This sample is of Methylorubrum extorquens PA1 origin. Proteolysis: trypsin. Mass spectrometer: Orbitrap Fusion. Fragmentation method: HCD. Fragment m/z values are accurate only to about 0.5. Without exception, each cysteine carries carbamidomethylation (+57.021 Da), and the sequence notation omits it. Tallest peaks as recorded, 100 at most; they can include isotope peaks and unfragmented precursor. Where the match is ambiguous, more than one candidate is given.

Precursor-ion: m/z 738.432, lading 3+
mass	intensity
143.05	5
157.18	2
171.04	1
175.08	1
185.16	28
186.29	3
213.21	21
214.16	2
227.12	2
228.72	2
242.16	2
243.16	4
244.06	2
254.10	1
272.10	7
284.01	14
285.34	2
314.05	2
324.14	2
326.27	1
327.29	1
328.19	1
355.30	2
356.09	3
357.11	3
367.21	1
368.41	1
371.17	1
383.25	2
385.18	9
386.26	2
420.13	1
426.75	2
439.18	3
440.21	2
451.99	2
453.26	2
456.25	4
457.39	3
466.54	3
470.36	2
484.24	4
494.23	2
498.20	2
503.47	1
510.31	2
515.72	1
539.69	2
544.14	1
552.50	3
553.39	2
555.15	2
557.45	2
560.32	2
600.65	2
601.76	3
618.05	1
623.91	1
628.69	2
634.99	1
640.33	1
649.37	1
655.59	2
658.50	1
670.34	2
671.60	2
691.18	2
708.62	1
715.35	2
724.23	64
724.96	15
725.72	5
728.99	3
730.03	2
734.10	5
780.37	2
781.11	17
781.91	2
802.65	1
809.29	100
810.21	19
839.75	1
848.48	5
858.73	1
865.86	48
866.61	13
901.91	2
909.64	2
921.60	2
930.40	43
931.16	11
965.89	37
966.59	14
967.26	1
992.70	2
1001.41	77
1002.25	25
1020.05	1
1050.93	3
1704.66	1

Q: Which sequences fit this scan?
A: {"LVAAELGLPFVVRPSYVLGGR": "confident"}

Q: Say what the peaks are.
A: a2 = 185.16, b2 = 213.21, y3-NH3 = 272.10, b3 = 284.01, y4-NH3 = 385.18, y4-NH3 M+1 = 386.26, a5 = 456.25, y10(2+) = 552.50, y11(2+) = 601.76, y13(2+) = 724.23, y14(2+) = 780.37, y15(2+) = 809.29, y8 = 848.48, y16(2+) = 865.86, y17(2+) = 930.40, y18(2+) = 965.89, y19(2+) = 1001.41, y20(2+) = 1050.93

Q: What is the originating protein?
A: Carbamoyl phosphate synthase large chain (carB, A0AAX3WIG1), residues 767 to 787; it is shared, with other genes numbering 1.